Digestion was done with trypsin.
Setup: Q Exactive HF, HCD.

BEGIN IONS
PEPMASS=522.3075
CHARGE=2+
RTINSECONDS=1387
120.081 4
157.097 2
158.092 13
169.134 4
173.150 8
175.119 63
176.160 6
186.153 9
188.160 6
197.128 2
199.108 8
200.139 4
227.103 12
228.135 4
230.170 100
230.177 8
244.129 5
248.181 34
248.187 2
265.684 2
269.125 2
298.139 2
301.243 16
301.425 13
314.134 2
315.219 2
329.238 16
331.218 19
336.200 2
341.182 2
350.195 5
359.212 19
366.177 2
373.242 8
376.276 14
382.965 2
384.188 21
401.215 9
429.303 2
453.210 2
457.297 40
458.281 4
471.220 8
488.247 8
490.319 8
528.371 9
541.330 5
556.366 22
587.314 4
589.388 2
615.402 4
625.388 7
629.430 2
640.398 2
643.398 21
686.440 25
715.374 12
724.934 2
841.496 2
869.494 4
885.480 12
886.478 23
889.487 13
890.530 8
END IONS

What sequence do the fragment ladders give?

Precursor m/z 522.3075 at 2+ works out to 1042.600 Da neutral mass.

y ladder from the C-terminus, baseline water + proton = 19.018:
y1 175.119: +156.101 = R
y3 401.215: +226.096 = possibly E + P
y4 488.247: +87.032 = S
y5 587.314: +99.067 = V
y6 715.374: +128.060 = Q
Delta (MH+ - last y): 328.23 = V with the terminal +229.16

b ladder as read from the N-terminus, with a proton (1.007) as the base:
b1 329.238: +328.231 = V with the terminal +229.16
b2 457.297: +128.059 = Q
b3 556.366: +99.069 = V
b4 643.398: +87.032 = S
b6 869.494: +226.096 = possibly E + P
Final b -> MH+ less water: 156.10 = R

Sequence with mass gaps: [TMT6plex]-VQVS[226.096]R.

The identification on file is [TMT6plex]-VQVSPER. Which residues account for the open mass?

- PE: calculated 226.095, observed 226.096
Peptide mass: 1042.597 Da (calculated).

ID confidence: 0.99
Fragment annotation: 158.092 (y1-NH3), 175.119 (y1), 230.170 (cleaved tag), 301.243 (a1), 314.134 (internal SPE), 329.238 (b1), 384.188 (y3-NH3), 401.215 (y3), 429.303 (a2), 457.297 (b2), 471.220 (y4-NH3), 488.247 (y4), 528.371 (a3), 556.366 (b3), 587.314 (y5), 615.402 (a4), 625.388 (b4-H2O), 643.398 (b4), 715.374 (y6), 841.496 (a6), 869.494 (b6)